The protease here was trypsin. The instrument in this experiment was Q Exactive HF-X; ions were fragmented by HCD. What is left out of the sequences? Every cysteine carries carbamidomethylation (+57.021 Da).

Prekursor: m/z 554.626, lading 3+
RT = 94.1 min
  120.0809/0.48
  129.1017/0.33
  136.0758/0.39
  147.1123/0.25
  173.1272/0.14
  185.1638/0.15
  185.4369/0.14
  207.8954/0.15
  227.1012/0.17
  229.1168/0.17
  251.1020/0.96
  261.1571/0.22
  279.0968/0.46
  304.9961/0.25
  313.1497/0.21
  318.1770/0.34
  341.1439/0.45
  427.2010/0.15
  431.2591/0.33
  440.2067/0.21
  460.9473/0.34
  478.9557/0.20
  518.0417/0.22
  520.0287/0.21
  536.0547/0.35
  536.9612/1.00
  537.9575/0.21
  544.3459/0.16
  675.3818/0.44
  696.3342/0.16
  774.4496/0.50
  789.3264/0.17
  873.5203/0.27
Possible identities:
- DYAPENVVVMLLGNK [confident, 99%]
Share of listed intensity explained: 53% | Bond coverage: 9 of 14 | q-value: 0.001 | Precursor neutral mass: 1660.856 Da | Order not shown by the fragments: D1-Y2, A3-V7
Fragment annotation: y1 147.1123, y2 261.1571, y3 318.1770, y4 431.2591, y5 544.3459, y6 675.3818, y7 774.4496, y8 873.5203, b2 279.0968, b7 789.3264, y1-H2O 129.1017, a2 251.1020, int. PE 227.1012, int. PEN 341.1439, immonium Y 136.0758